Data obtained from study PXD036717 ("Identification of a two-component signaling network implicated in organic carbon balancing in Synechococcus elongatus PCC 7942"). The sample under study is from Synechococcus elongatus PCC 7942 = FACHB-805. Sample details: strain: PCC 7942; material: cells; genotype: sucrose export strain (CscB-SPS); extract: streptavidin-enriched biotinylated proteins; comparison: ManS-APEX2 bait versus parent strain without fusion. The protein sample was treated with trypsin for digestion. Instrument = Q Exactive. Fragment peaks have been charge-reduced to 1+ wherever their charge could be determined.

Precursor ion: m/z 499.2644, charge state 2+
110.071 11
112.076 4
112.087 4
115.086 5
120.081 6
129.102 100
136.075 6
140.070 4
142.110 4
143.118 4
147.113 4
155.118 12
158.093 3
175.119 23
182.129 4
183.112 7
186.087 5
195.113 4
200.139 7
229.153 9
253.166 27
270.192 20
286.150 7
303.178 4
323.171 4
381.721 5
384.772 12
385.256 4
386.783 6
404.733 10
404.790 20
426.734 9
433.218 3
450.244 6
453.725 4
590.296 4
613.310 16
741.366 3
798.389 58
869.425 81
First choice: KAGQYFQR (confidence 99%)
Formula: C45H68N14O12
Calculated mass: 996.5141 Da
Intensity explained: 46%
Bonds covered: 7 of 7
Measured neutral mass: 996.514 Da
Assigned peaks:
| m/z | ion |
|---|---|
| 175.119 | y1 |
| 303.178 | y2 |
| 450.244 | y3 |
| 613.310 | y4 |
| 741.366 | y5 |
| 798.389 | y6 |
| 869.425 | y7 |
| 200.139 | b2 |
| 158.093 | y1-NH3 |
| 286.150 | y2-NH3 |
| 433.218 | y3-NH3 |
| 182.129 | b2-H2O |
| 183.112 | b2-NH3 |
| 186.087 | GQ internal |
| 112.087 | imm. R-NH3 |
| 120.081 | imm. F |
| 136.075 | imm. Y |